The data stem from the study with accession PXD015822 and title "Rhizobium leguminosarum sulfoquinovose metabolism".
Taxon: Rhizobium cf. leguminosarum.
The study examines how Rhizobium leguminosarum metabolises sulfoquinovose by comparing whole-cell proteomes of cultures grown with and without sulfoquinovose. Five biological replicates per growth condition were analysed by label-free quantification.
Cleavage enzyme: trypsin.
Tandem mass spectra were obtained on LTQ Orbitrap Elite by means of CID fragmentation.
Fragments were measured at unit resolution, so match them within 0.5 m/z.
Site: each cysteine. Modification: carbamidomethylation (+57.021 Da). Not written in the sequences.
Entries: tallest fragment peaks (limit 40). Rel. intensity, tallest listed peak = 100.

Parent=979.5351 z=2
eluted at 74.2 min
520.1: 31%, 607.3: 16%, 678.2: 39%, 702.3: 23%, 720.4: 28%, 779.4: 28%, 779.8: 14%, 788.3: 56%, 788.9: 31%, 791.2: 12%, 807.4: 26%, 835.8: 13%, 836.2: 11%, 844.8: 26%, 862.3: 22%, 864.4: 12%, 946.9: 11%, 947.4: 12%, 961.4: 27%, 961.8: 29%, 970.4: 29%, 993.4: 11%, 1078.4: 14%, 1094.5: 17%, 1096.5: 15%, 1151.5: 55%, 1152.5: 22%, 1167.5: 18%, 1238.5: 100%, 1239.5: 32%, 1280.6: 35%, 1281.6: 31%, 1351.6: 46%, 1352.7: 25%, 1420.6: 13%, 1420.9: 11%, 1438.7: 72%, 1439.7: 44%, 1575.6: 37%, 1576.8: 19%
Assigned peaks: 678.2 y6, 791.2 y7 +I, 862.3 y8 +A, 993.4 y9 +M, 1094.5 y10 +T, 1151.5 y11 +G, 1238.5 y12 +S, 1351.6 y13 +L, 1438.7 y14 +S, 1575.6 y15 +H, 788.3 y15^2+, 844.8 y16^2+ +L, 520.1 b5, 607.3 b6 +S, 720.4 b7 +L, 807.4 b8 +S, 864.4 b9 +G, 1096.5 b11 +TM, 1167.5 b12 +A, 1280.6 b13 +I, 1420.6 y14-H2O, 835.8 y16-H2O^2+, 702.3 b7-H2O, 947.4 b10-H2O, 1078.4 b11-H2O, 779.4 a8 or y15-H2O^2+, 970.4 prec-H2O^2+, 1152.5 y11 isotope, 1239.5 y12 isotope, 1281.6 b13 isotope, 1352.7 y13 isotope, 1439.7 y14 isotope, 1576.8 y15 isotope
Proposed peptide: VGILHSLSGTMAISETTLK (prob. 99%)
Molecular formula: C85H148N22O28S; Error: +0.1 ppm; Explained intensity: 88%